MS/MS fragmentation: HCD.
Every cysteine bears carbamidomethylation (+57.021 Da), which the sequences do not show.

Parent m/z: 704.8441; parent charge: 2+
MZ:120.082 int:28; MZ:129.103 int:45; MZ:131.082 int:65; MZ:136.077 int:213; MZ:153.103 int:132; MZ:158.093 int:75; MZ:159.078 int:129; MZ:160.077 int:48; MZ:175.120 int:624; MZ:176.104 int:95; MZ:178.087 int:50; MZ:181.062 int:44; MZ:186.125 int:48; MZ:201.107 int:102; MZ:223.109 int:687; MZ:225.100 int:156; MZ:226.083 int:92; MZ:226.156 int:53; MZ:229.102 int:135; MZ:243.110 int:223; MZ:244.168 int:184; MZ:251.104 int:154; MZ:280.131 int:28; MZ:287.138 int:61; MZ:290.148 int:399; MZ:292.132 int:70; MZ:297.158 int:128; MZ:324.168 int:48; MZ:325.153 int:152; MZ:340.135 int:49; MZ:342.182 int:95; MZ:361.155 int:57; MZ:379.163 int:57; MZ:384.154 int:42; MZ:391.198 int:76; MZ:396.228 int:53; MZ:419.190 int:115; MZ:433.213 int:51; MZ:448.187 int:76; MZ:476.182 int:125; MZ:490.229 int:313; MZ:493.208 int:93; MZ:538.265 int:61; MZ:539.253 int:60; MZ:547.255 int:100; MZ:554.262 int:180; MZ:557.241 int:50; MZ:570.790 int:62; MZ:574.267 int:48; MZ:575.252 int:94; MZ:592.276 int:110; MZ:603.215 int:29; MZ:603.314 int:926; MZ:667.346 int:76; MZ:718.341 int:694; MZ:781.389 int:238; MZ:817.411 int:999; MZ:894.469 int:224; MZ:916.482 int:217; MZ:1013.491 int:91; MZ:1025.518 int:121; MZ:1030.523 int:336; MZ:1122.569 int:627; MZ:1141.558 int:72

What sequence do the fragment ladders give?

Precursor m/z 704.8441, charge 2+, neutral mass 1407.674 Da.

Series: y; read from: C-terminus; start: water plus a proton (19.018):
y1 175.120: +156.102 = R
y2 290.148: +115.028 = D
y3 419.190: +129.042 = E
y4 490.229: +71.039 = A
y5 603.314: +113.085 = L/I
y6 718.341: +115.027 = D
y7 817.411: +99.070 = V
y8 916.482: +99.071 = V
y9 1030.523: +114.041 = N
Mass difference, last y ion to MH+: 378.16 = a gap of unknown composition

b ladder, read from the N-terminal end, beginning with a proton (1.007):
b2 251.104: +250.097 = perhaps S + Y (order unknown)
b3 379.163: +128.059 = Q
b4 493.208: +114.045 = N
b5 592.276: +99.068 = V

Sequence with mass gaps: <gap 250.097>QNVVDLAEDR. Mass does not tell L from I, so L stands for either.

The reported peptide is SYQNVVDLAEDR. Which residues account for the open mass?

The gap of 250.097 is SY, calculated 250.095.
Its calculated mass is 1407.663 Da, and the precursor gives 1407.674.

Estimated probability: 0.99
Annotation: {"y7": 817.411, "y5": 603.314, "y6": 718.341, "a2": 223.109, "y1": 175.120, "y2": 290.148, "y9": 1030.523, "y4": 490.229, "internal QN": 243.110, "y8": 916.482, "immonium Y": 136.077, "b2": 251.104, "b4-NH3": 476.182, "y3": 419.190, "b5": 592.276, "internal QNV": 342.182, "b5-NH3": 575.252, "b4": 493.208, "y9-NH3": 1013.491, "y1-NH3": 158.093, "y10-NH3": 1141.558, "internal YQ": 292.132, "y10-H2O++": 570.790, "b3": 379.163, "b3-H2O": 361.155, "b5-H2O": 574.267}